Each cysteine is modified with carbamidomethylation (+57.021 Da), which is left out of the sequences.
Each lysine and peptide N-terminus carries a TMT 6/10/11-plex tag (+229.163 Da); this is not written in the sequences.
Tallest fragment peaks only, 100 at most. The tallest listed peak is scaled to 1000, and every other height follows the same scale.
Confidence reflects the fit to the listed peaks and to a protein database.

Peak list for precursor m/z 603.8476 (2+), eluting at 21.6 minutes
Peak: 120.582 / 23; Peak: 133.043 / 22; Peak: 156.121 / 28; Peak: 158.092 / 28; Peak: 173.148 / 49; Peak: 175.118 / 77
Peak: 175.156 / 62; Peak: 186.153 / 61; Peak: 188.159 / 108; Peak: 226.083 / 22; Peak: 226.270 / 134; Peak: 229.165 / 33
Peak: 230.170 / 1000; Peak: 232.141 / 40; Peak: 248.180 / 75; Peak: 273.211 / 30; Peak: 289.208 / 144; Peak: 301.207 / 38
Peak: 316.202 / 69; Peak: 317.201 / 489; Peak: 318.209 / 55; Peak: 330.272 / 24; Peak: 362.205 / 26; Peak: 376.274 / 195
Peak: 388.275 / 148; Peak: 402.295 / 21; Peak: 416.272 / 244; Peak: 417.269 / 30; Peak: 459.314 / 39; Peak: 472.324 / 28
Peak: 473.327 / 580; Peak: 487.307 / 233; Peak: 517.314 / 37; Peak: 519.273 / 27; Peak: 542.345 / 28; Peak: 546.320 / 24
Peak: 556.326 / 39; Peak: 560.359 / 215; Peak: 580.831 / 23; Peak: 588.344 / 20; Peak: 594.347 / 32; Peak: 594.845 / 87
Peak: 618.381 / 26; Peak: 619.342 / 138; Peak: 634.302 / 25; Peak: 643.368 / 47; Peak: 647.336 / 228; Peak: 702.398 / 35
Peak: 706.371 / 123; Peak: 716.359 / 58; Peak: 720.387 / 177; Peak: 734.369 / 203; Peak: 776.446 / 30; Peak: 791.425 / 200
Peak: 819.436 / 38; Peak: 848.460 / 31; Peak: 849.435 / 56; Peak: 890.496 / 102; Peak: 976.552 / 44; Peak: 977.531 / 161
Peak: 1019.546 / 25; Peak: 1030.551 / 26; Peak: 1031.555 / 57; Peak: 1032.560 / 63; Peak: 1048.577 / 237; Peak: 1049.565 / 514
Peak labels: 230.170 [intact tag] | 473.327 [y2] | 317.201 [b1] | 416.272 [b2] | 487.307 [b3] | 647.336 [b4] | 560.359 [y3] | 734.369 [b5] | 791.425 [y5] | 376.274 [y1] | 720.387 [y4] | 388.275 [a2] | 289.208 [a1] | 619.342 [a4] | 706.371 [a5] | 890.496 [y6] | 594.845 [precursor-H2O++] | 716.359 [b5-H2O] | 459.314 [a3] | 542.345 [y3-H2O] | 133.043 [imm C(cam)]
Proposed peptides:
- SVACSPK, probability 0.99
PTMs: only the fixed ones; Theoretical neutral mass: 1205.6844 Da; Matched intensity: 63%; Backbone bonds with an ion: 6 of 6; Organism: Homo sapiens; Neutral mass: 1205.681 Da

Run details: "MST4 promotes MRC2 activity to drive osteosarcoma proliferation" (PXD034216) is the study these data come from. Material from Homo sapiens was analysed. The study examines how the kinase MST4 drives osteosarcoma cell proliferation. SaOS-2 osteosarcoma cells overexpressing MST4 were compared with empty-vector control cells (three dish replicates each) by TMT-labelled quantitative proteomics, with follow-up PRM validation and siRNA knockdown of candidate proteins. The proteins underwent trypsin digestion. The instrument in this experiment was Orbitrap Fusion; ions were fragmented by HCD.